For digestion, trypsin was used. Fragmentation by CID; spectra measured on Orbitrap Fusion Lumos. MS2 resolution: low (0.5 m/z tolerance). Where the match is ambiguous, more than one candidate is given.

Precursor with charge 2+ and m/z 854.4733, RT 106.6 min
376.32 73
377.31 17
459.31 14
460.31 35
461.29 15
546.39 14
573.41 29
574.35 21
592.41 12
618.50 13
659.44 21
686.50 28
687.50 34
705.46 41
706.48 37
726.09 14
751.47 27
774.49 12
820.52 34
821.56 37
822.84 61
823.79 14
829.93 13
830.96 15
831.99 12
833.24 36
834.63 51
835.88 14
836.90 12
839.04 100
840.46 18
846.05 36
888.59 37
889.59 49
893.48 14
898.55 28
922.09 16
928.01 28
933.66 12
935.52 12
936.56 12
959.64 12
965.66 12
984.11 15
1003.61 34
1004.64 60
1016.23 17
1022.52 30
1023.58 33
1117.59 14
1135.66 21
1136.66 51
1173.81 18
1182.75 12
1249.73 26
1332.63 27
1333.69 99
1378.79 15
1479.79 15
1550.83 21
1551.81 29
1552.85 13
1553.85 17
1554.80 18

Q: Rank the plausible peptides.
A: (+229.16)-TEILSDDLTDK(+229.16) [99%]

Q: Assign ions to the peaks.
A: 376.32 y1; 592.41 y3; 705.46 y4; 820.52 y5; 935.52 y6; 1022.52 y7; 1135.66 y8; 460.31 b2; 573.41 b3; 686.50 b4; 888.59 b6; 1003.61 b7; 1332.63 b10; 687.50 y4-H2O; 377.31 y1 isotope

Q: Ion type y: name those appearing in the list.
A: y1, y3, y4, y5, y6, y7 and y8.